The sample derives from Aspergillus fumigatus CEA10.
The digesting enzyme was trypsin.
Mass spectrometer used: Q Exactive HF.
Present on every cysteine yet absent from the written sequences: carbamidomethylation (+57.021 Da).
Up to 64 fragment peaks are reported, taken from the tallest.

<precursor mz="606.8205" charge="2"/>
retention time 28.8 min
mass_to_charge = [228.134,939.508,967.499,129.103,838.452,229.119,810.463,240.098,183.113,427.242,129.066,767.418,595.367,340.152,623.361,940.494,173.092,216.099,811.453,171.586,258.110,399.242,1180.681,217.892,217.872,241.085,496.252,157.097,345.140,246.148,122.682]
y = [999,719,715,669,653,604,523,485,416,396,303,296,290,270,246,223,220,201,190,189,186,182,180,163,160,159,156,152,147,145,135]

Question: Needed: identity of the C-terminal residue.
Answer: V (valine).

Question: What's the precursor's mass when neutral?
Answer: The calculation (m/z − 1.00728) × 2 returns 1211.626 Da.

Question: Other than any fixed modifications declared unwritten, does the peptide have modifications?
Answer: No, nothing to report.

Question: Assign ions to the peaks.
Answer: 246.15 [y2 +QV], 157.10 [b2 +GV], 427.24 [b4 +NR], 623.36 [b6 +PV], 767.42 [b8 +SG], 838.45 [b9 +A], 967.50 [b10 +E], 228.13 [y2-H2O], 229.12 [y2-NH3], 129.10 [a2], 595.37 [a6], 810.46 [a9], 939.51 [a10], 216.10 [int(SGA)], 240.10 [int(GAE-H2O)], 258.11 [int(GAE)], 345.14 [int(SGAE)]

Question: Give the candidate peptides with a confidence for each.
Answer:
#1 GVNRPVSGAEQV (0.99)

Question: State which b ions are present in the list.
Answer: b2, b4, b6, b8, b9 and b10.

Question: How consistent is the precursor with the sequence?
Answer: Since the calculated m/z is 606.8202, the error works out to +0.5 ppm.

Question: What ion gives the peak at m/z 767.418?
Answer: It is b8 at m/z 767.418: the first 8 residues (GVNRPVSG), charge 1+.

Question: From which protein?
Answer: Uncharacterized protein (KXV57_006469, A0A229XTX3), residues 302 to 313.